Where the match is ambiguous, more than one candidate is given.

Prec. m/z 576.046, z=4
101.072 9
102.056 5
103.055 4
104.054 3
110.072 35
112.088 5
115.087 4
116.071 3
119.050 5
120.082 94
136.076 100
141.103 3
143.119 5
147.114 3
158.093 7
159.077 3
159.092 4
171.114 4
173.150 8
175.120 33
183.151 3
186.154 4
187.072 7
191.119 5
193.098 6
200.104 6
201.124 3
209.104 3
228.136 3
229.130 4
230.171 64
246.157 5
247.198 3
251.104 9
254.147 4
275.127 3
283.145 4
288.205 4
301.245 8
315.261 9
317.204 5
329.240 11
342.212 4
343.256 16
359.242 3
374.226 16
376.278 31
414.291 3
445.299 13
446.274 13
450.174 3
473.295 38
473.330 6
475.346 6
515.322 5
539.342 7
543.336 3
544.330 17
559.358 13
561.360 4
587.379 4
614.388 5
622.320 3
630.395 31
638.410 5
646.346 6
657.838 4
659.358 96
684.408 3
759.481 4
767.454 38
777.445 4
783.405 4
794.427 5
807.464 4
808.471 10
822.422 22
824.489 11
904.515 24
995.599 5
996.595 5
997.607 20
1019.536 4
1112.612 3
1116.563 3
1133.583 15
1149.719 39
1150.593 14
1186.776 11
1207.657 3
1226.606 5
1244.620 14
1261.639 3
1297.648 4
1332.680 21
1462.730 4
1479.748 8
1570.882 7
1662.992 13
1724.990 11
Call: (+229.16)-SGVADYFAQNDHHALSLAR - firm
Intensity explained: 67% | Cleavages seen: 18 of 18 | Peptide ends: one end was not made by the enzyme | Stretches of unproven order: none
Identified fragments: 136.08 Imm-Y, 659.36 b5, 120.08 Imm-F, 230.17 cleaved tag, 473.30 b3, 767.45 y7, 110.07 Imm-H, 175.12 y1, 630.40 y6, 904.52 y8, 822.42 b6, 1332.68 y12, 544.33 b4, 374.23 b2, 1133.58 y10, 1244.62 y11-NH3, 445.30 a3, 446.27 y4, 559.36 y5, 101.07 Imm-Q, 1479.75 y13, 187.07 internal-AD, 158.09 y1-NH3, 200.10 internal-AQ, 143.12 internal-VA-CO, 112.09 Imm-R-NH3, 246.16 y2, 317.20 b1, 794.43 a6, 342.21 y3-NH3, 1019.54 y9, 657.84 y12-H2O^2+, 1462.73 y13-NH3, 229.13 y2-NH3, 171.11 internal-VA, 275.13 internal-HH, 228.14 internal-GVA, 359.24 y3, 201.12 internal-LS, 1116.56 y10-NH3, 622.32 y11-H2O^2+, 159.08 internal-AD-CO, 1261.64 y11, 209.10 internal-HA

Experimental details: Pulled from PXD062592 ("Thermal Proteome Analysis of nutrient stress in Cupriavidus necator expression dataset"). The sample derives from Cupriavidus necator H16. Recorded for this sample: strain: H16; material: cells. Cleaved with trypsin. Which instrument? Q Exactive. The peak lists were processed by MaxQuant, which moves fragments of known charge to their 1+ m/z.